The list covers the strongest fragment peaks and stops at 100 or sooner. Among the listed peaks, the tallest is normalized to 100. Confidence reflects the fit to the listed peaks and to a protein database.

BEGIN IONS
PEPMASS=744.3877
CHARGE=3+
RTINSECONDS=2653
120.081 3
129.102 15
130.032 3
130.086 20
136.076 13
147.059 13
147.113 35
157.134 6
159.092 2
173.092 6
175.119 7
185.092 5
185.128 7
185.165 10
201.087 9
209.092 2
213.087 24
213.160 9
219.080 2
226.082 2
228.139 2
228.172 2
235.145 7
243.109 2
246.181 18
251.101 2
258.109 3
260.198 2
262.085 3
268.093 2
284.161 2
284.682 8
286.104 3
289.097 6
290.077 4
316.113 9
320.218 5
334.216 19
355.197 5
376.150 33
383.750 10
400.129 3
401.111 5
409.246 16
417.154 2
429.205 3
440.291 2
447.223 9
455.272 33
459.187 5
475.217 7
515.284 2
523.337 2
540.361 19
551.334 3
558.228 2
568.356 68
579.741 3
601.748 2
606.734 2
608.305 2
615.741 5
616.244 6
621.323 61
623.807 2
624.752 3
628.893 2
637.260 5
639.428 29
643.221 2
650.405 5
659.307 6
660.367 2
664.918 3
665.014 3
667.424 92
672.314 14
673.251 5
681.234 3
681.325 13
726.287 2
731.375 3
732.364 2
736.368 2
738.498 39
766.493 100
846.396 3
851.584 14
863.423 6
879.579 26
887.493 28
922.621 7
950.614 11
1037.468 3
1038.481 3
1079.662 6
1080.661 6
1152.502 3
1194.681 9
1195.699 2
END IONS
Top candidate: RVAQLVVLAEDC(+71.04)NQPDYVK
Assignment confidence: 0.90
Modified residues: propionamide on C12 | Monoisotopic mass: 2230.1416 Da | Intensity explained: 79% | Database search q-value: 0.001
Peaks accounted for: {"b2-NH3++": 120.08, "y1-H2O": 129.10, "y1-NH3": 130.09, "Y immonium": 136.08, "y1": 147.11, "int(LA-CO)": 157.13, "int(AE-CO)": 173.09, "int(PD-CO)": 185.09, "int(LA)": 185.13, "int(LV-CO)": 185.17, "int(AE)": 201.09, "int(PD)": 213.09, "int(LV)": 213.16, "b4++": 228.14, "y2-H2O": 228.17, "int(NQ)": 243.11, "y2": 246.18, "b5++": 284.68, "int(C(+71.04)N)": 289.10, "int(AED)": 316.11, "b6++": 334.22, "int(PDY)": 376.15, "b7++": 383.75, "y3": 409.25, "int(C(+71.04)NQ)": 417.15, "b8++": 440.29, "b4": 455.27, "int(PDYV)": 475.22, "a5": 540.36, "b5-NH3": 551.33, "b5": 568.36, "y5": 621.32, "a6": 639.43, "b6": 667.42, "y6-H2O": 731.38, "a7": 738.50, "b7": 766.49, "y7-NH3": 846.40, "a8": 851.58, "y7": 863.42, "b8": 879.58, "a9": 922.62, "b9": 950.61, "y8": 1037.47, "b10": 1079.66, "b10 isotope": 1080.66, "y9": 1152.50, "b11": 1194.68}

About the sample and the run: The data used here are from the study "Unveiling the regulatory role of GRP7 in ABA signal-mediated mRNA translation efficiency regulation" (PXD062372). Sample from Arabidopsis thaliana. Recorded for this sample: material: seedlings, 3 days old; strain: Col-0; genotype: pACTIN2::FLAG-eL18y transgenic; extract: anti-FLAG immunoprecipitate; method: in-gel digest, nanoLC-MS/MS Q Exactive. The digesting enzyme was trypsin. The fragments were produced by HCD.